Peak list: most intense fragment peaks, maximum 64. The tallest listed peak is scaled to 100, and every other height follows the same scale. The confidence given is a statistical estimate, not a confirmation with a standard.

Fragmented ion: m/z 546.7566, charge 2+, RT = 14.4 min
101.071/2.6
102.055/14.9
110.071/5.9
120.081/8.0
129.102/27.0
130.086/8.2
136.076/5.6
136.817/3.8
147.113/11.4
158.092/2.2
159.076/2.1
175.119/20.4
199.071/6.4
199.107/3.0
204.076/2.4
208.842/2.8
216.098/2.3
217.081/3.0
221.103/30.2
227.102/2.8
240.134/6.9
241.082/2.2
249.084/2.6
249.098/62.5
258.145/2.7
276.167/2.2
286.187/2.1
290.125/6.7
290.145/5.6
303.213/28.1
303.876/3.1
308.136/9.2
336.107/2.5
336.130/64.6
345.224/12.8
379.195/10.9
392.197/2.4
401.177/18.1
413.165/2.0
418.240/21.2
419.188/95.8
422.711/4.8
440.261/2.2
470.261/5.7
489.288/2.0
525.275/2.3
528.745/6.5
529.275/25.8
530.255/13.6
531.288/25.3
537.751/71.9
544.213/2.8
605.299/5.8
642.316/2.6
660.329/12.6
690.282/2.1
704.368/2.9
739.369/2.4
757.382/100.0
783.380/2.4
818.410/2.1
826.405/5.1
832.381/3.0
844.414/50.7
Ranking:
- [Gln->pyro-Glu]-QHSPEGEGLR (confident, 99%)
Modifications: cyclisation to pyroglutamate on the N-terminus
Formula: C45H69N15O17
Monoisotopic mass: 1091.4996 Da
Error: -0.9 ppm
Backbone bonds with an ion: 6 of 9
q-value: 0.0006
Taxon: Homo sapiens
Stretches of unproven order: Q1-H2, G6-E7, G8-L9
Annotation: 175.119 is y(1), 345.224 is y(3), 531.288 is y(5), 660.329 is y(6), 757.382 is y(7), 379.195 is y(7)++, 844.414 is y(8), 422.711 is y(8)++, 249.098 is b(2), 336.130 is b(3), 158.092 is y(1)-NH3, 642.316 is y(6)-H2O, 739.369 is y(7)-H2O, 826.405 is y(8)-H2O, 544.213 is b(5)-H2O, 221.103 is a(2), 308.136 is a(3), 537.751 is prec-H2O++, 199.107 is PE-CO internal, 227.102 is PE internal, 413.165 is PEGE internal, 101.071 is immonium Q, 102.055 is immonium E, 110.071 is immonium H

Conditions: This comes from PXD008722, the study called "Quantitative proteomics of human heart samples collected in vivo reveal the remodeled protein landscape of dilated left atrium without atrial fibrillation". The origin of the sample is Homo sapiens. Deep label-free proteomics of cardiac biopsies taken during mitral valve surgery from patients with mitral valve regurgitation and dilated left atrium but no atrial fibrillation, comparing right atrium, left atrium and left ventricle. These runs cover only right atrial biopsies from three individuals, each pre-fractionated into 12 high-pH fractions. Experimental condition: material: right atrium biopsy; clinical group: mitral valve regurgitation; fraction: 5. Protein cleavage by trypsin. Spectra from Q Exactive, fragmentation method HCD.